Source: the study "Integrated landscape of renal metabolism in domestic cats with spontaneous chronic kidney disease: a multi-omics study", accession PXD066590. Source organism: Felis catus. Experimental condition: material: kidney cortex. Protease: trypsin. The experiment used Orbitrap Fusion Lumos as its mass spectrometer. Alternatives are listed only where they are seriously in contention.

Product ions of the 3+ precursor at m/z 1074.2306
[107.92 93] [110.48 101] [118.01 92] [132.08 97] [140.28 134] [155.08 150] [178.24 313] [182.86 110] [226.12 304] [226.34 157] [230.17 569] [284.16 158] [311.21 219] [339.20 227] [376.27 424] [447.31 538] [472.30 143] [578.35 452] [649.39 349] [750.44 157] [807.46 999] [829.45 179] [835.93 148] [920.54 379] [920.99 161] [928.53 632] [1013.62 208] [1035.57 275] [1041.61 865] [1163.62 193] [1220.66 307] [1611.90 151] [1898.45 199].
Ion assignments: 807.46 y6; 1041.61 b7; 928.53 b6; 230.17 tag ion; 447.31 y2; 578.35 y3; 376.27 y1; 920.54 y7; 649.39 y4; 1220.66 y11; 226.12 int(PGA); 1035.57 y8; 339.20 int(LPGA); 1013.62 a7; 1163.62 y10; 920.99 b15++; 750.44 y5; 155.08 int(PG); 472.30 int(NK[TMT6plex])
Likeliest peptide: VLEDNK[TMT6plex]LPGAIC[Carbamidomethyl]SLTC[Carbamidomethyl]GGADIGTAMAK[TMT6plex] [99%]
PTMs: a TMT 6/10/11-plex tag on K6, carbamidomethylation on C12, carbamidomethylation on C16 and a TMT 6/10/11-plex tag on K27; Calculated mass: 3219.6707 Da; Error: -0.2 ppm; Explained intensity: 77%; Bonds covered: 13 of 26; Source protein: aldehyde dehydrogenase (NAD(+)) (ALDH7A1, A0ABI7ZYH5); Protein positions: 312-338; Protein's organism: Felis catus; Observed mass: 3219.670 Da